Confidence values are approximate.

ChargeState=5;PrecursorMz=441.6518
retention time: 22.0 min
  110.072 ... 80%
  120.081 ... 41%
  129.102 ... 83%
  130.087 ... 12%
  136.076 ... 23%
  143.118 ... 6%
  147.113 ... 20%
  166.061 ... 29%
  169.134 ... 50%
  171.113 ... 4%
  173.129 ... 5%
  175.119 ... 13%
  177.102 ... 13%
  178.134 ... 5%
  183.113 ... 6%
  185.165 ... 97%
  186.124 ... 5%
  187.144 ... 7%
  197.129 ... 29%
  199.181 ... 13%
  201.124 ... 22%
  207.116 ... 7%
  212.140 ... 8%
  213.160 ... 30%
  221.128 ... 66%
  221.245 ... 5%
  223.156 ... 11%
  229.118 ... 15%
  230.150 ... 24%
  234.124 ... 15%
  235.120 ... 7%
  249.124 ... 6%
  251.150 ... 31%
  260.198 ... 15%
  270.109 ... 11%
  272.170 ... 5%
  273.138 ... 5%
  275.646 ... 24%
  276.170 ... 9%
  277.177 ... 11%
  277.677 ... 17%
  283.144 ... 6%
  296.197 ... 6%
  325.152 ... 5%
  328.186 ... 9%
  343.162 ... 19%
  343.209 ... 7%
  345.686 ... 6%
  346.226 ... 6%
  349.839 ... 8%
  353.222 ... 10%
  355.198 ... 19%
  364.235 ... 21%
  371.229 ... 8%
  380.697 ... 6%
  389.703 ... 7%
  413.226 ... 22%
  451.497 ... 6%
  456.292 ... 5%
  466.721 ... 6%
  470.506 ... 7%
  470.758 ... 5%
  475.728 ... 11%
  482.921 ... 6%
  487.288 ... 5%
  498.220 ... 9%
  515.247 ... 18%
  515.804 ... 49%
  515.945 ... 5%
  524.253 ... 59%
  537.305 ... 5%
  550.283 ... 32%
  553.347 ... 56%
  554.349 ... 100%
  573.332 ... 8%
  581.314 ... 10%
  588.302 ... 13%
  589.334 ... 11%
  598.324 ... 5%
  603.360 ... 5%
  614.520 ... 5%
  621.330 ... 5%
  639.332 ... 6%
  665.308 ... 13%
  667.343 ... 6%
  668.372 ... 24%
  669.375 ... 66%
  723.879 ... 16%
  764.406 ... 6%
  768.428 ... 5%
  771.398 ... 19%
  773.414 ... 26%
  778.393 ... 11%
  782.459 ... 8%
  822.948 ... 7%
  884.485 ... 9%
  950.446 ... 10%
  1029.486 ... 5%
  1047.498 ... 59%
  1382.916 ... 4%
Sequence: VLIHPVVGLTKPGDIDHHTR
Match confidence: 0.99
Mods: none
Observed mass: 2203.223 Da
Peak identities:
immonium H: 110.07
y_1: 175.12
a_2: 185.17
y_3^2+: 207.12
b_2: 213.16
PGD internal: 270.11
y_4^2+: 275.65
y_2: 276.17
PVV internal: 296.20
y_9^3+: 349.84
PVVG internal: 353.22
LIH internal: 364.24
VGLT internal: 371.23
y_6-18^2+: 380.70
y_6^2+: 389.70
y_3: 413.23
y_8-18^2+: 466.72
y_8^2+: 475.73
y_13^3+: 482.92
PGDID internal: 498.22
y_9-18^2+: 515.25
y_14^3+: 515.95
y_9^2+: 524.25
y_4: 550.28
y_16^3+: 581.31
y_10^2+: 588.30
y_5: 665.31
y_13^2+: 723.88
y_14-18^2+: 764.41
y_14^2+: 773.41
y_6: 778.39
y_15^2+: 822.95
y_8: 950.45
y_9-18: 1029.49
y_9: 1047.50

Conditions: The sample is from Saccharomyces cerevisiae. Sample details: material: affinity-purified protein complexes from cell lysate; medium: YPD rich medium; time: grown to OD600 1.0; extract: anti-FLAG or IgG bead affinity purification, on-bead trypsin digest. The enzyme used for digestion was trypsin. For these measurements the instrument was Q Exactive HF and fragmentation was done by HCD.